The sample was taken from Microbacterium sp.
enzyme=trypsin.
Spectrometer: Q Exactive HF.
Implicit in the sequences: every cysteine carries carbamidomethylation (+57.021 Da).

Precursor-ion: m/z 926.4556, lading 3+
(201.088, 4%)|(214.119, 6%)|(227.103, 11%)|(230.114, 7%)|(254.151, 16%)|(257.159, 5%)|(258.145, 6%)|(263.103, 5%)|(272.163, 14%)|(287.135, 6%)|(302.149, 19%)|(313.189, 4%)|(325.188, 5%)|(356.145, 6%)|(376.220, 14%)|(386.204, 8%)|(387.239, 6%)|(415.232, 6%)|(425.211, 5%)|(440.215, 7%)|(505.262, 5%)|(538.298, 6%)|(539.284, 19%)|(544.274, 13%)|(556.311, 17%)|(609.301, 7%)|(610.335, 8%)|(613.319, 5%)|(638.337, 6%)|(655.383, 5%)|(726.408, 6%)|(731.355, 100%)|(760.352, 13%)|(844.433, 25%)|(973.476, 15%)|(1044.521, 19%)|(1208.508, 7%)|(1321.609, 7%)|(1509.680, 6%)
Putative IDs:
1) GITANVVAPGFIETDM(+15.99)TAELPEETQK - 90%
Formula: C120H193N29O44S; Precursor mass error: -1.0 ppm; Explained intensity: 84%; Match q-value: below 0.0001; Source protein: Beta-ketoacyl-ACP reductase (NMQ05_08155, A0ACD4BAD6); Residues: 164-189; Measured neutral mass: 2776.345 Da; Order not shown by the fragments: G1-T3, A4-V6, P9-T17, P21-E22, T24-K26
Peak identities:
  201.088 int(AE)
  214.119 int(NV)
  227.103 int(PE)
  230.114 int(TQ)
  254.151 b3-H2O
  257.159 y2-H2O
  258.145 y2-NH3
  272.163 b3
  287.135 int(TAN)
  302.149 int(PGF)
  313.189 int(NVV)
  325.188 b4-H2O
  356.145 int(PEE)
  376.220 y3
  386.204 int(TANV)
  415.232 int(PGFI)
  440.215 b5-NH3
  505.262 y4
  538.298 b6-H2O
  539.284 b6-NH3
  544.274 int(PGFIE)
  556.311 b6
  655.383 b7
  726.408 b8
  731.355 y6
  844.433 y7
  973.476 y8
  1044.521 y9